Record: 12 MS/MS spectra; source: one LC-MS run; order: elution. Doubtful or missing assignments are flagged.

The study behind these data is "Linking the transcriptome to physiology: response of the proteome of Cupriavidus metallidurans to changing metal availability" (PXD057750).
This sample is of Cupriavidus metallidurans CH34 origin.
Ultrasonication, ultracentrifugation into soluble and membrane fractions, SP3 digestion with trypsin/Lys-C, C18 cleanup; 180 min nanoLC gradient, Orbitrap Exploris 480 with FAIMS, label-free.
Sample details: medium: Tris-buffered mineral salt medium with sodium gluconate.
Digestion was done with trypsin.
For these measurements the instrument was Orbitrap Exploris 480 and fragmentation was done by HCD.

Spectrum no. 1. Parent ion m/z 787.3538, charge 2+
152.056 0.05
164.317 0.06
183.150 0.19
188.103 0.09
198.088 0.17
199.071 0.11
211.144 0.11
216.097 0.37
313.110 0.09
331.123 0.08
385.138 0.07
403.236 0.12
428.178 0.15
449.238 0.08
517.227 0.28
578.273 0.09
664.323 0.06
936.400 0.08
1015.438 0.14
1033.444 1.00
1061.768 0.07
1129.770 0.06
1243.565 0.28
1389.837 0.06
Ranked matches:
  NTDPLPGDDAESASGK (fairly confident)
Mass error: +1.7 ppm
Intensity explained: 87%
Species: Cupriavidus metallidurans
Observed mass: 1572.693 Da
Fragment assignments:
- 183.150: int(PL-28)
- 188.103: a2
- 198.088: b2-18
- 199.071: b2-17
- 211.144: int(PL)
- 216.097: b2
- 313.110: b3-18
- 331.123: b3
- 385.138: int(PGDD)
- 428.178: b4
- 449.238: y5
- 517.227: y11(2+)
- 578.273: y6
- 936.400: y10
- 1015.438: y11-18
- 1033.444: y11
- 1243.565: y13

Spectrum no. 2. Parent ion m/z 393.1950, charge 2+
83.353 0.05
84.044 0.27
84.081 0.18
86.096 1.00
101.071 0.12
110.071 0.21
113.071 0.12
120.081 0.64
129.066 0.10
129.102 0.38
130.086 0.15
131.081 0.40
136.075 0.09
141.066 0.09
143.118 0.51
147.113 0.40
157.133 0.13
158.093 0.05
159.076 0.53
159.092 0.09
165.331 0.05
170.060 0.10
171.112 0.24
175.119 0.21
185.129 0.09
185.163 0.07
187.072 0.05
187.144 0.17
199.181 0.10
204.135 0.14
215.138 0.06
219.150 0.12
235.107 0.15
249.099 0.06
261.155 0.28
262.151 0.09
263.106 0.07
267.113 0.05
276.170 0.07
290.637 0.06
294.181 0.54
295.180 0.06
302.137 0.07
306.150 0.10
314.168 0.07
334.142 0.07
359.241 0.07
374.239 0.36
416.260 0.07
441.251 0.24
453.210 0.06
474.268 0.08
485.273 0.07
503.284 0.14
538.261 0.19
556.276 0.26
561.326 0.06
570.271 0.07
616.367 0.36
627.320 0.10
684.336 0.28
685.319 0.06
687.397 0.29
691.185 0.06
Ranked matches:
  TGAN[Deamidated]FFK (confident)
Mass error: -0.1 ppm
Intensity explained: 37%
Species: Cupriavidus metallidurans
Observed mass: 784.375 Da
Fragment assignments:
- 84.081: imm K-17
- 120.081: imm F
- 129.102: y1-18
- 130.086: y1-17
- 131.081: a2
- 141.066: b2-18
- 147.113: y1
- 159.076: b2
- 276.170: y2-18
- 294.181: y2
- 334.142: int(AN[Deamidated]F)
- 441.251: y3
- 556.276: y4
- 684.336: y6

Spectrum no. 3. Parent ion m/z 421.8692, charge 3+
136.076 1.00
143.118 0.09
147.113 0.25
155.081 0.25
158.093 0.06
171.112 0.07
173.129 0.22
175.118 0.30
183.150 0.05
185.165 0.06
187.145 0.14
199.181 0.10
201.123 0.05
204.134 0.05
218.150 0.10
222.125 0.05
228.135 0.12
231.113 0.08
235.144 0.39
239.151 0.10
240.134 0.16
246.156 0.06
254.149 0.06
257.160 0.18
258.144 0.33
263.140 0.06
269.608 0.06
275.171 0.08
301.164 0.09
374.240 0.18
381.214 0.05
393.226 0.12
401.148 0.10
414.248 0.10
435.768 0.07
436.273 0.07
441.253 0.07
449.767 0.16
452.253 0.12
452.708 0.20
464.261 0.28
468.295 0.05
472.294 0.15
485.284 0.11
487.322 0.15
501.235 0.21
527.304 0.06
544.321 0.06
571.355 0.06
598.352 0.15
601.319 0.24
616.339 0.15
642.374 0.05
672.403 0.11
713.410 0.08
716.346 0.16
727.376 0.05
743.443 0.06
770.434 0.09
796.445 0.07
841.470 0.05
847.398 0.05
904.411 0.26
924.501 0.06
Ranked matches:
  VYPGMDHAFAR (confident)
Mass error: -0.7 ppm
Intensity explained: 44%
Species: Cupriavidus metallidurans
Observed mass: 1262.586 Da
Fragment assignments:
- 136.076: imm Y
- 155.081: int(PG)
- 158.093: y1-17
- 175.118: y1
- 235.144: a2
- 246.156: y2
- 263.140: b2
- 301.164: y5(2+)
- 393.226: y3
- 401.148: int(PGMD)
- 452.708: y8(2+)
- 464.261: y4
- 501.235: y9(2+)
- 601.319: y5
- 716.346: y6
- 847.398: y7
- 904.411: y8

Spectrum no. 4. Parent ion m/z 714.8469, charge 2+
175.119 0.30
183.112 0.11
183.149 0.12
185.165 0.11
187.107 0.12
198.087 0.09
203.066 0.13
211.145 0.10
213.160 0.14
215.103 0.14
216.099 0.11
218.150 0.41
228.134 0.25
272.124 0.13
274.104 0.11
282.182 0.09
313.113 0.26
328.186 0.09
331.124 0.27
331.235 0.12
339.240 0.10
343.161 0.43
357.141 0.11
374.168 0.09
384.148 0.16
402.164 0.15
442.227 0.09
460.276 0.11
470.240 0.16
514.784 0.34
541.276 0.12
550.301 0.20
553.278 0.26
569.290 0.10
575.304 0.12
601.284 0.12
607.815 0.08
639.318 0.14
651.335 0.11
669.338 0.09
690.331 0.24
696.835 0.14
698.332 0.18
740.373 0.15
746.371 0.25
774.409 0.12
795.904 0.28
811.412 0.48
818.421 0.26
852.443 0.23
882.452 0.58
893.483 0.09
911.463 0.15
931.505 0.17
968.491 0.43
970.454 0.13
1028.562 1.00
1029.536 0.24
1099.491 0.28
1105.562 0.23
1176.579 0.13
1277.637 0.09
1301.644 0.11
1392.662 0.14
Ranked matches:
  GDLNFAAAQAHADK (fairly confident)
Mass error: -0.1 ppm
Intensity explained: 13%
Species: Cupriavidus metallidurans
Observed mass: 1427.679 Da
Fragment assignments:
- 470.240: y4
- 541.276: y5
- 669.338: y6
- 740.373: y7
- 811.412: y8
- 882.452: y9

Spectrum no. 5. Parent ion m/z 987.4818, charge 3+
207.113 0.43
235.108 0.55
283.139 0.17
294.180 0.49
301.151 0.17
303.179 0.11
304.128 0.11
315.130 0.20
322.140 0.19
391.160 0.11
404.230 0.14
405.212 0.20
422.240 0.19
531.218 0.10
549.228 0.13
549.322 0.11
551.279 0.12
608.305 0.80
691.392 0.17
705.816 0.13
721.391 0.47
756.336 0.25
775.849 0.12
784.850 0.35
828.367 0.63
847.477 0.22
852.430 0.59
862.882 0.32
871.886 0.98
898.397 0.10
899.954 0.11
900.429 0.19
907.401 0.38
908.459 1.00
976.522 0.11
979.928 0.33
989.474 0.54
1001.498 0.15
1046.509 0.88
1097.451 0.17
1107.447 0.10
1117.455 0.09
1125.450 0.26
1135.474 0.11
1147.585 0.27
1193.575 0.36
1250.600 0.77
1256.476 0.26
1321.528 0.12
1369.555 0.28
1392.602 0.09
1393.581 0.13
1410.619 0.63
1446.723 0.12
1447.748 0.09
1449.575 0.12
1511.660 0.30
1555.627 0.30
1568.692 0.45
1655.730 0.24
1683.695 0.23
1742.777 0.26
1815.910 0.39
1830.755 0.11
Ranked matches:
  NSVGEGTTVNWPGGGTGGK[Carbamidomethyl]GNEGVAAFVQR (doubtful)
Observed mass: 2959.424 Da
Fragment assignments:
- 283.139: b3-18
- 301.151: b3
- 303.179: y2
- 691.392: y6
- 828.367: b9-17
- 847.477: y8
- 899.954: y19-17(2+)
- 908.459: y19(2+)
- 976.522: y9
- 1001.498: y20(2+)
- 1147.585: y11
- 1815.910: y19

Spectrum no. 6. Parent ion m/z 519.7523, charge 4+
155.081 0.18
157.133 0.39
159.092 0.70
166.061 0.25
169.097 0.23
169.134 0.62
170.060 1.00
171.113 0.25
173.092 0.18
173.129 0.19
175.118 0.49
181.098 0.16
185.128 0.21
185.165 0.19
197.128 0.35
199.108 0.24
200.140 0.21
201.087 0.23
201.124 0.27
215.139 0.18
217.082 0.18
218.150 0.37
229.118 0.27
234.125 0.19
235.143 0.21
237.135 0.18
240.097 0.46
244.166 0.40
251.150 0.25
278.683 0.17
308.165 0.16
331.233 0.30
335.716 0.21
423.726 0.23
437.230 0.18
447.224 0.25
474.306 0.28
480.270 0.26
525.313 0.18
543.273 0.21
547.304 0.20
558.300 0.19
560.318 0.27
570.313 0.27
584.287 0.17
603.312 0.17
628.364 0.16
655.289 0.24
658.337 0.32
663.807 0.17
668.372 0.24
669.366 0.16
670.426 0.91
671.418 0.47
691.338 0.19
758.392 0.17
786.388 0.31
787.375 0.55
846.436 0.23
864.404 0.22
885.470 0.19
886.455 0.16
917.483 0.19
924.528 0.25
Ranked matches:
  WIHQFGASHFDAMTDLAK with an M+1 precursor (leaning)
Observed mass: 2074.980 Da (M+1 peak)
Fragment assignments:
- 159.092: imm W
- 200.140: y2-18
- 201.124: y2-17
- 218.150: y2
- 331.233: y3
- 437.230: b3
- 547.304: y5
- 655.289: b11-17(2+)
- 663.807: b11(2+)
- 864.404: y8

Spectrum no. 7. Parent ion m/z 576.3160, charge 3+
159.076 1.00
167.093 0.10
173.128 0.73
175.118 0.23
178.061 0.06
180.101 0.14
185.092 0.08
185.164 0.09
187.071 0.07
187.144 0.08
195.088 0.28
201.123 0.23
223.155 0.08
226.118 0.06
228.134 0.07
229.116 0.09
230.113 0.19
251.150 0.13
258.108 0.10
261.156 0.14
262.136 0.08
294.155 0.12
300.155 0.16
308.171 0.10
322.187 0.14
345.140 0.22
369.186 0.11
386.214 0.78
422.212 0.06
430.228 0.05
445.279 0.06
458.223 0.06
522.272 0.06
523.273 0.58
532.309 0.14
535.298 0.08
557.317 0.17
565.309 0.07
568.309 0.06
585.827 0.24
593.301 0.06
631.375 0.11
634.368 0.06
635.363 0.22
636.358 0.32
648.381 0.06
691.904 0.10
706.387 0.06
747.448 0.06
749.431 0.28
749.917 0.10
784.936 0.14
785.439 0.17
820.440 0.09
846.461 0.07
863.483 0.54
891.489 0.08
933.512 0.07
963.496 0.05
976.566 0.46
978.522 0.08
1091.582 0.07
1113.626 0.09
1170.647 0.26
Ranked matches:
  SAADLVGHLNLIHPNR (confident)
Mass error: -0.7 ppm
Intensity explained: 71%
Species: Cupriavidus metallidurans
Observed mass: 1725.926 Da
Fragment assignments:
- 159.076: b2
- 167.093: int(GH-28)
- 175.118: y1
- 187.071: int(AD)
- 195.088: int(GH)
- 201.123: int(DL-28)
- 223.155: int(HL-28)
- 228.134: int(LN)
- 229.116: int(DL)
- 230.113: b3
- 251.150: int(HL)
- 258.108: int(AAD)
- 262.136: y4(2+)
- 294.155: int(VGH)
- 300.155: int(ADL)
- 308.171: int(GHL)
- 345.140: b4
- 369.186: y3-17
- 386.214: y3
- 422.212: int(GHLN)
- 430.228: a5
- 458.223: b5
- 523.273: y4
- 557.317: y9(2+)
- 585.827: y10(2+)
- 635.363: y11(2+)
- 636.358: y5
- 691.904: y12(2+)
- 784.936: y14(2+)
- 785.439: y14(2+) iso1
- 863.483: y7
- 976.566: y8
- 1091.582: b11
- 1113.626: y9
- 1170.647: y10

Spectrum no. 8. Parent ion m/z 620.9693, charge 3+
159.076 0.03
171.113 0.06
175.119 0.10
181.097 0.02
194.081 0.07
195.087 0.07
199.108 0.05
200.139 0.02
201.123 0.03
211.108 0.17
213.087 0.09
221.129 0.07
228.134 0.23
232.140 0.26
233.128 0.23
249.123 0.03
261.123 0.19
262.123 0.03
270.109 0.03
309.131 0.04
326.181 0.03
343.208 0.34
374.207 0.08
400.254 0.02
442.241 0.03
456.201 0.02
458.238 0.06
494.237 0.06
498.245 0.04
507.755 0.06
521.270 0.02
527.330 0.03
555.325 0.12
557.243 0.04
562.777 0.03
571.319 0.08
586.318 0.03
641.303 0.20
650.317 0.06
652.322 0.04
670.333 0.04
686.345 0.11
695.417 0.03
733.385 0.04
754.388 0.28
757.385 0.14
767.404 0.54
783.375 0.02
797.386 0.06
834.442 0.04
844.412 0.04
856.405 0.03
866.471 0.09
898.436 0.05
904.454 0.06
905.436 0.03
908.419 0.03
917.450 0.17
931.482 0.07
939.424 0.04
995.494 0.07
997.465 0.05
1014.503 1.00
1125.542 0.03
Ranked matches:
  GHNFTLN[Deamidated]ATFADIDPAR (fairly confident)
Mass error: +3.1 ppm
Intensity explained: 20%
Species: Cupriavidus metallidurans
Observed mass: 1859.886 Da
Fragment assignments:
- 175.119: y1
- 195.087: b2
- 309.131: b3
- 326.181: y3-17
- 343.208: y3
- 456.201: b4
- 458.238: y4
- 557.243: b5
- 571.319: y5
- 652.322: b6-18
- 670.333: b6
- 686.345: y6
- 757.385: y7
- 856.405: b8
- 904.454: y8
- 939.424: b9-18

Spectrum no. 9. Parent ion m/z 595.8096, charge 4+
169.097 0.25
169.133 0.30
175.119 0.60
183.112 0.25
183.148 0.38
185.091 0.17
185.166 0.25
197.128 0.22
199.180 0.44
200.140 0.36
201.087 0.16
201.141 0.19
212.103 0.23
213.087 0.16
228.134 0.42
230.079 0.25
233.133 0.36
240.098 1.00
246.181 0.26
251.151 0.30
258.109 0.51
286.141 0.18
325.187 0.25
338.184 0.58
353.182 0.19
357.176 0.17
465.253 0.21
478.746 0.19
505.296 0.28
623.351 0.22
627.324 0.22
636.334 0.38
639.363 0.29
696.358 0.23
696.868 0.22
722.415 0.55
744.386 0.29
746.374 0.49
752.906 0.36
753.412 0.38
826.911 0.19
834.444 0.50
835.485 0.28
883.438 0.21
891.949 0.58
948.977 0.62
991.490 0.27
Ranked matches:
  EQILNDYLDRGEK[Carbamidomethyl]IMTGTVK (doubtful)
Observed mass: 2379.209 Da
Fragment assignments:
- 240.098: b2-18
- 246.181: y2
- 258.109: b2
- 353.182: b3-18
- 505.296: y5
- 636.334: y6
- 696.358: y12(2+)
- 744.386: y13-17(2+)
- 752.906: y13(2+)
- 753.412: y13(2+) iso1
- 834.444: y14(2+)
- 883.438: y15-17(2+)
- 891.949: y15(2+)
- 948.977: y16(2+)

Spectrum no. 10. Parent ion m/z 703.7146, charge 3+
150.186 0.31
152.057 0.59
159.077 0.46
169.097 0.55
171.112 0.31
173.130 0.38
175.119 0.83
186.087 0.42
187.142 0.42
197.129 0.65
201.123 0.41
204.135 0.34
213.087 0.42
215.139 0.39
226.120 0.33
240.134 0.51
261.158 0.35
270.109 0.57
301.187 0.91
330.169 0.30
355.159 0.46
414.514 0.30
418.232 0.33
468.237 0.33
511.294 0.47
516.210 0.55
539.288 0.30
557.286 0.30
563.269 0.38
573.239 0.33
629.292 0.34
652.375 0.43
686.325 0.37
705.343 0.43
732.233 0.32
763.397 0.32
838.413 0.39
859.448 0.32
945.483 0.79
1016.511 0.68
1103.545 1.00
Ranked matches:
  PAGELALIAGLSASSTSGHLTR (fairly confident)
Mass error: -0.3 ppm
Intensity explained: 31%
Species: Cupriavidus metallidurans
Observed mass: 2108.122 Da
Fragment assignments:
- 169.097: b2
- 175.119: y1
- 226.120: b3
- 355.159: b4
- 468.237: b5
- 539.288: b6
- 652.375: b7
- 945.483: y9
- 1016.511: y10
- 1103.545: y11

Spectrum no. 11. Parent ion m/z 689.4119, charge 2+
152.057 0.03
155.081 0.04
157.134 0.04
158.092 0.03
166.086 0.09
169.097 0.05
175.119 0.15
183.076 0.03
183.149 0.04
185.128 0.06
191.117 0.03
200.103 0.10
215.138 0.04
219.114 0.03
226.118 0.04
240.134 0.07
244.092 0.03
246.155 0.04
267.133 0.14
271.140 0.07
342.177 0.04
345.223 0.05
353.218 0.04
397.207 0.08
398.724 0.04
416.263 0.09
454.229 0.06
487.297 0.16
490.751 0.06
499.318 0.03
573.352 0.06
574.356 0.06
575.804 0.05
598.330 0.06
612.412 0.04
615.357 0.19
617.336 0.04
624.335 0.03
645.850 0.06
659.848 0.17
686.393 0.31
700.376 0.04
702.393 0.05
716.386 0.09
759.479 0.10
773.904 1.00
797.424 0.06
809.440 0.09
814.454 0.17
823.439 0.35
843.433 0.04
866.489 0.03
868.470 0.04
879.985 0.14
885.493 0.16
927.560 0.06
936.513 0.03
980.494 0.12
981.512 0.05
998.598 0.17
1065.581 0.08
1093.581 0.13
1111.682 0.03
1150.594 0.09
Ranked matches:
  KTLGVIFPAALTF (fairly confident)
Mass error: +1.8 ppm
Intensity explained: 11%
Species: Cupriavidus metallidurans
Observed mass: 1376.809 Da
Fragment assignments:
- 166.086: y1
- 267.133: y2
- 499.318: b5
- 612.412: b6
- 759.479: b7
- 927.560: b9
- 998.598: b10
- 1111.682: b11

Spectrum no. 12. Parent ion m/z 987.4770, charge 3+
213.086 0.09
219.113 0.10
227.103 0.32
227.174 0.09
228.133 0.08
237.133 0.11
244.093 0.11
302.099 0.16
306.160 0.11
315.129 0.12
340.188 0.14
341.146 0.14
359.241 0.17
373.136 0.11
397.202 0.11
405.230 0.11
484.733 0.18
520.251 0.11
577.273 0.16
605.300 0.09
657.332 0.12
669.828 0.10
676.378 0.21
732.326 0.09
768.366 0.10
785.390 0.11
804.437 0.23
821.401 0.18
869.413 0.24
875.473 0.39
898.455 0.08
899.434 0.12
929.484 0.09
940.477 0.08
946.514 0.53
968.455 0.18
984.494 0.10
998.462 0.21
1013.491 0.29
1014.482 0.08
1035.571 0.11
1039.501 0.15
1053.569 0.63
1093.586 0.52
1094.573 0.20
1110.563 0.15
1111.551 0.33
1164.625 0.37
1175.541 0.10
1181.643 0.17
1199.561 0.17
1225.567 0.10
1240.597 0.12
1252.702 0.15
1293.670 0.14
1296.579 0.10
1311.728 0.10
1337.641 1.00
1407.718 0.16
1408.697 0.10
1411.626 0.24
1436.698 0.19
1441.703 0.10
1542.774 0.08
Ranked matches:
  HVPENPFFAAN[Deamidated]ADIVPELETYMDALR (confident)
Mass error: +1.0 ppm
Intensity explained: 39%
Species: Cupriavidus metallidurans
Observed mass: 2959.409 Da
Fragment assignments:
- 237.133: b2
- 302.099: int(N[Deamidated]AD)
- 340.188: int(PEL)
- 341.146: int(PEN)
- 359.241: y3
- 373.136: int(AN[Deamidated]AD)
- 484.733: b8(2+)
- 520.251: b9(2+)
- 577.273: b5
- 605.300: y5
- 768.366: y6
- 821.401: b7
- 869.413: y7
- 968.455: b8
- 998.462: y8
- 1039.501: b9
- 1111.551: y9
- 1225.567: b11
- 1240.597: y10
- 1296.579: b12
- 1337.641: y11
- 1411.626: b13
- 1436.698: y12